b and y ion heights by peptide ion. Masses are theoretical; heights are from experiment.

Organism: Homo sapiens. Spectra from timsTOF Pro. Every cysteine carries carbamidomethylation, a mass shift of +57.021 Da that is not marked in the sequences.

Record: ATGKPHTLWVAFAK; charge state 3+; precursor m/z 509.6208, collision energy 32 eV
<pre>
218.150:63 (y2)
228.134:61 (b5(2+))
365.218:55 (y3)
436.255:77 (y4)
455.261:21 (b5)
468.271:85 (y8(2+))
496.769:53 (b9(2+))
535.324:40 (y5)
536.801:72 (y9(2+))
546.303:100 (b10(2+))
585.327:70 (y10(2+))
592.320:58 (b6)
649.374:52 (y11(2+))
677.885:48 (y12(2+))
693.368:45 (b7)
721.403:11 (y6)
806.452:50 (b8)
834.487:46 (y7)
935.535:47 (y8)
1091.600:46 (b10)
1169.647:67 (y10)
</pre>

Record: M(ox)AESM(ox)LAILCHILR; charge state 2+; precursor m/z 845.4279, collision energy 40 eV
<pre>
219.080:69 (b2)
348.122:100 (b3)
401.287:54 (y3)
538.346:37 (y4)
582.190:29 (b5)
695.274:61 (b6)
698.377:30 (y5)
811.461:49 (y6)
924.545:46 (y7)
992.479:40 (b9)
995.582:42 (y8)
1471.776:10 (y12)
</pre>

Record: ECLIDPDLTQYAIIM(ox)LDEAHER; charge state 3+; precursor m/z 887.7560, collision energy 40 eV
<pre>
290.081:53 (b2)
403.165:66 (b3)
441.220:39 (y3)
508.727:44 (y8(2+))
512.258:33 (y4)
516.249:28 (b4)
565.269:39 (y9(2+))
621.811:71 (y10(2+))
631.276:32 (b5)
641.300:38 (y5)
657.330:40 (y11(2+))
738.861:69 (y12(2+))
756.327:58 (y6)
853.414:35 (y14(2+))
869.411:44 (y7)
909.956:31 (y15(2+))
956.439:23 (b8)
967.470:45 (y16(2+))
1015.996:100 (y17(2+))
1016.447:37 (y8)
1073.510:64 (y18(2+))
1129.531:14 (y9)
1130.052:28 (y19(2+))
1186.594:44 (y20(2+))
1242.615:17 (y10)
1313.652:28 (y11)
1419.646:17 (b12)
1476.715:17 (y12)
1604.774:6 (y13)
</pre>

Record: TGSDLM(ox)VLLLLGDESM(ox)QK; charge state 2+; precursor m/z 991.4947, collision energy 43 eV
<pre>
246.108:41 (b3)
361.135:32 (b4)
422.207:27 (y3)
474.219:47 (b5)
509.239:44 (y4)
621.255:100 (b6)
638.281:31 (y5)
720.323:33 (b7)
753.308:22 (y6)
810.330:33 (y7)
833.407:33 (b8)
923.414:49 (y8)
946.491:47 (b9)
1036.498:18 (y9)
1059.575:34 (b10)
1149.582:33 (y10)
1172.660:18 (b11)
1262.666:40 (y11)
1361.734:28 (y12)
1560.783:22 (b15)
</pre>

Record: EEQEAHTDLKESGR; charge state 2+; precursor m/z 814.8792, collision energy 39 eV
<pre>
232.140:18 (y2)
319.172:37 (y3)
387.151:46 (b3)
448.215:73 (y4)
516.194:58 (b4)
576.310:21 (y5)
587.231:68 (b5)
689.394:100 (y6)
724.290:39 (b6)
804.421:9 (y7)
825.337:42 (b7)
905.469:41 (y8)
940.364:24 (b8)
1042.528:43 (y9)
1053.448:34 (b9)
1113.565:9 (y10)
1242.607:20 (y11)
</pre>

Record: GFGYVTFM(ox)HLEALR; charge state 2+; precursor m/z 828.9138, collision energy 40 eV
<pre>
205.097:39 (b2)
262.119:52 (b3)
288.203:100 (y2)
359.240:64 (y3)
425.182:70 (b4)
488.283:48 (y4)
524.250:75 (b5)
601.367:46 (y5)
625.298:15 (b6)
738.426:60 (y6)
772.366:28 (b7)
885.461:48 (y7)
1032.530:52 (y8)
1056.461:15 (b9)
1133.577:17 (y9)
1232.646:57 (y10)
1298.587:7 (b11)
1395.709:35 (y11)
1482.709:7 (b13)
</pre>

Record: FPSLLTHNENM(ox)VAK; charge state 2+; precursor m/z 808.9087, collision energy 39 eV
<pre>
317.218:84 (y3)
332.160:93 (b3)
445.245:59 (b4)
558.329:36 (b5)
659.376:67 (b6)
707.339:79 (y6)
796.435:21 (b7)
821.382:55 (y7)
910.478:57 (b8)
958.441:41 (y8)
1059.489:60 (y9)
1172.573:64 (y10)
1285.657:100 (y11)
1372.689:60 (y12)
</pre>

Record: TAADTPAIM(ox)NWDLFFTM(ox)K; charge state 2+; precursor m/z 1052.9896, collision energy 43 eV
<pre>
395.196:38 (y3)
460.204:65 (b5)
542.264:100 (y4)
689.333:87 (y5)
741.378:16 (b8)
802.417:75 (y6)
888.413:68 (b9)
917.444:55 (y7)
1103.523:68 (y8)
1217.566:71 (y9)
1364.601:16 (y10)
1645.775:14 (y13)
</pre>

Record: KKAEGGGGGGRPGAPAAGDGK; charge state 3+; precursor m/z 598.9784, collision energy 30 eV
<pre>
204.134:30 (y2)
257.197:23 (b2)
319.161:18 (y3)
343.185:31 (b8(2+))
376.183:25 (y4)
447.220:40 (y5)
457.277:42 (b4)
478.257:19 (b11(2+))
514.298:38 (b5)
518.257:23 (y6)
527.275:28 (y12(2+))
555.294:47 (b13(2+))
555.786:17 (y13(2+))
590.813:88 (b14(2+))
612.808:25 (y15(2+))
615.310:35 (y7)
641.318:39 (y16(2+))
669.829:48 (y17(2+))
674.858:21 (b16(2+))
686.347:30 (y8)
710.376:14 (b17(2+))
734.350:55 (y18(2+))
738.887:48 (b18(2+))
743.368:22 (y9)
769.869:100 (y19(2+))
796.400:38 (b19(2+))
799.406:27 (b10)
824.911:31 (b20(2+))
833.916:44 (y20(2+))
840.421:25 (y10)
955.507:18 (b11)
1052.560:6 (b12)
1110.565:23 (y13)
1167.587:9 (y14)
</pre>

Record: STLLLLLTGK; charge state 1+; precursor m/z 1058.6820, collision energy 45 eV
<pre>
302.171:66 (b3)
415.255:43 (b4)
418.266:61 (y4)
528.339:70 (b5)
531.350:88 (y5)
641.423:100 (b6)
644.434:47 (y6)
754.507:61 (b7)
855.555:12 (b8)
</pre>